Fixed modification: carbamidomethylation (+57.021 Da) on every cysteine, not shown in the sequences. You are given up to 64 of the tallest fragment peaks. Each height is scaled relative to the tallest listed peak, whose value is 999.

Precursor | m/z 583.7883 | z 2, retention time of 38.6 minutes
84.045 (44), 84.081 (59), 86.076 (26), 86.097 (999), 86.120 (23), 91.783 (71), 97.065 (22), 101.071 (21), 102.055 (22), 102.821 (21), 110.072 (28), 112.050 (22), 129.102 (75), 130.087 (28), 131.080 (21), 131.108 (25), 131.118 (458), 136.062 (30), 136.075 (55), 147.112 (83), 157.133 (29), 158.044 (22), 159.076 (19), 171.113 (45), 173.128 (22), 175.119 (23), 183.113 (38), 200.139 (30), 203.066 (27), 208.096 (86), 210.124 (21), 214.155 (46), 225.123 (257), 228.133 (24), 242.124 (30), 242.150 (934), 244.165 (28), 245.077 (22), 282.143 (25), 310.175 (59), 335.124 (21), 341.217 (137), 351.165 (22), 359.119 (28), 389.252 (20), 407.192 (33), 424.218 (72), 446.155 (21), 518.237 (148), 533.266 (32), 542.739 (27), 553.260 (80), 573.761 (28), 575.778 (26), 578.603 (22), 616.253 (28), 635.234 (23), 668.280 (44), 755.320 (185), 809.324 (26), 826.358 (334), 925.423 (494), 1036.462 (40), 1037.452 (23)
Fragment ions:
- 147.112: y(1) +K
- 310.175: y(2) +Y
- 424.218: y(3) +N
- 553.260: y(4) +E
- 668.280: y(5) +D
- 755.320: y(6) +S
- 826.358: y(7) +A
- 925.423: y(8) +V
- 242.150: b(2) +LQ
- 341.217: b(3) +V
- 129.102: y(1)-H2O
- 130.087: y(1)-NH3
- 407.192: y(3)-NH3
- 809.324: y(7)-NH3
- 1036.462: y(9)-NH3
- 518.237: y(9)-H2O²⁺
- 225.123: b(2)-NH3
- 214.155: a(2)
- 131.080: int AS-CO
- 159.076: int AS
- 171.113: int VA
- 200.139: int QV-CO
- 203.066: int SD
- 228.133: int QV
- 245.077: int DE
- 359.119: int DEN
- 84.045: immonium E-H2O
- 84.081: immonium K-NH3
- 86.097: immonium L/I
- 101.071: immonium Q
- 102.055: immonium E
- 136.075: immonium Y
Top hit: LQVASDENYK
Assignment confidence: secure, 99%
Intensity explained: 77%
Cleavages seen: 8 of 9
Protein match: Spectrin alpha chain, non-erythrocytic 1 (Sptan1, P16546)
Residues: 64-73
Observed mass: 1165.562 Da
Order taken from the database: L1-Q2

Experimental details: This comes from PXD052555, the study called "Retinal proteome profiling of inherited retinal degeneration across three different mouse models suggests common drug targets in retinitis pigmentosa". The sample was sourced from Mus musculus. Sample conditions: material: retina; genotype: Pde6b rd10 homozygous; health: retinitis pigmentosa model; time: postnatal day 38; setting: dark rearing to postnatal day 28, then cyclic light rearing for 9 days; sex: female. The protein sample was treated with trypsin for digestion. MS instrument: Q Exactive | fragmentation: HCD.